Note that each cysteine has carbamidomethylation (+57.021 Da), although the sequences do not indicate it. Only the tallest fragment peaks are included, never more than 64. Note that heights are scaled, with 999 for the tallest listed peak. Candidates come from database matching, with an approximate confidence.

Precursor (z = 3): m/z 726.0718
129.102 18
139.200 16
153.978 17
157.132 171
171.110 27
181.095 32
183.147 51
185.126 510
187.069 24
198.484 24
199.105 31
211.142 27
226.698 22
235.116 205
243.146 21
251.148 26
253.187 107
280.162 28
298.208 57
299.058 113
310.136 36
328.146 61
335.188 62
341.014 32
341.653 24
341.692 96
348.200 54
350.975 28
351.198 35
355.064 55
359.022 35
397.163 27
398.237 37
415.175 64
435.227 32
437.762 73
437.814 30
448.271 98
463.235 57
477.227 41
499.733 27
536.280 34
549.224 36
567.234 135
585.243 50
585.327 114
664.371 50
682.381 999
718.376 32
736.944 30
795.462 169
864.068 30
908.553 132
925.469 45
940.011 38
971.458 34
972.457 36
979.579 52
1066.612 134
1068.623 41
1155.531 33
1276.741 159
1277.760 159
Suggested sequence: IALPTESSTPLSAIIPHISTK
Chance of being right: 99%
Runners-up: none close
Theoretical neutral mass: 2175.2151 Da
Bonds covered: 11 of 20
Source protein: Glia-derived nexin (SERPINE2, P07093)
Organism: Homo sapiens
Observed mass: 2175.194 Da
Order not shown by the fragments: I1-A2, P4-T9, P10-L11, S19-K21
Peak identities:
y1-H2O	129.102
a2	157.132
PT-CO internal	171.110
PT-H2O internal	181.095
LP-CO internal	183.147
b2	185.126
PT internal	199.105
LP internal	211.142
PH internal	235.116
HI internal	251.148
b3	298.208
PTE-H2O internal	310.136
PTE internal	328.146
y3	335.188
y6^2+	341.692
IPH internal	348.200
y7^2+	398.237
PTES internal	415.175
PHIS internal	435.227
y4	448.271
PHIST internal	536.280
y5	585.327
y6-H2O	664.371
y6	682.381
y7	795.462
y8	908.553
y18^2+	940.011
y9	979.579
y10	1066.612
y12	1276.741

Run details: The origin of the sample is Homo sapiens. Dissociation method: HCD.